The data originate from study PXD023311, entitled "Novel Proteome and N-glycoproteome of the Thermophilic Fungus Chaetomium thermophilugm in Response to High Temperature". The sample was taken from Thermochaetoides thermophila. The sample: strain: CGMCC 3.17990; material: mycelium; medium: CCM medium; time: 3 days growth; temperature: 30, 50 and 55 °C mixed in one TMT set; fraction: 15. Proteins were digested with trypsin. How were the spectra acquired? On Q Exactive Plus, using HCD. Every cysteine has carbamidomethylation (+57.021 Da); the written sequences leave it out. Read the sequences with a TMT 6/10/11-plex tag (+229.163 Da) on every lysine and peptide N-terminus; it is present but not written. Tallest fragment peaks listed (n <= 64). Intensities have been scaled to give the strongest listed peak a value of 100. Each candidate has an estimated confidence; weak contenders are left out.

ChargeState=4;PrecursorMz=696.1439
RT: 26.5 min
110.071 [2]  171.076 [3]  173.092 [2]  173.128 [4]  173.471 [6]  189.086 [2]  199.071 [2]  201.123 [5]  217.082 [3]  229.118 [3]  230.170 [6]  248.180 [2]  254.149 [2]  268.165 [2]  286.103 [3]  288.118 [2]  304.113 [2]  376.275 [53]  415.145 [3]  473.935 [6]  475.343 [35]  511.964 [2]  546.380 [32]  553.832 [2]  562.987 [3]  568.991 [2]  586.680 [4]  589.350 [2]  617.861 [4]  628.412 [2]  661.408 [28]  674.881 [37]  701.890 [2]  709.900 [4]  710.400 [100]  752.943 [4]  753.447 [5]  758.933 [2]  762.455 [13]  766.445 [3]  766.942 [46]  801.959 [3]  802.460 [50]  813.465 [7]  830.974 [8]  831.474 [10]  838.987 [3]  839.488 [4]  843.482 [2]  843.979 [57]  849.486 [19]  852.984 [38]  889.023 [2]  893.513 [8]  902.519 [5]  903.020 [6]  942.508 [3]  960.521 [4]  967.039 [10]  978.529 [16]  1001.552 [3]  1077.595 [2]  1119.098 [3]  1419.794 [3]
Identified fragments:
m/z 376.275: y1
m/z 475.343: y2
m/z 546.380: y3
m/z 661.408: y4
m/z 762.455: y5
m/z 849.486: y6
m/z 978.529: y7
m/z 1077.595: y8
m/z 553.832: b7^2
m/z 589.350: b8^2
m/z 617.861: b9^2
m/z 674.881: b10^2
m/z 1419.794: b11
m/z 710.400: b11^2
m/z 766.942: b12^2
m/z 802.460: b13^2
m/z 852.984: b14^2
m/z 902.519: b15^2
m/z 967.039: b16^2
m/z 831.474: y6-H2O
m/z 960.521: y7-H2O
m/z 701.890: b11-NH3^2
m/z 843.979: b14-H2O^2
m/z 893.513: b15-H2O^2
m/z 1001.552: b17-H2O^2
m/z 171.076: int(ST-H2O)
m/z 173.092: int(AT)
m/z 173.128: int(TV-CO)
m/z 189.086: int(ST)
m/z 199.071: int(ES-H2O)
m/z 201.123: int(TV)
m/z 217.082: int(ES)
m/z 229.118: int(VE)
m/z 286.103: int(STD-H2O)
m/z 288.118: int(TDA)
m/z 304.113: int(STD)
m/z 230.170: whole tag
m/z 903.020: b15^2 13C
Best match: TFVRPIYAGNAIATVESTDAVK, high, 99%
Chemical formula: C120[13C]8H207N29[15N]2O37; Error: -0.5 ppm; Intensity explained: 88%; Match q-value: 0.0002; From protein: Probable electron transfer flavoprotein subunit alpha (CTHT_0034170, G0S648); Organism: Chaetomium thermophilum; Precursor neutral mass: 2780.546 Da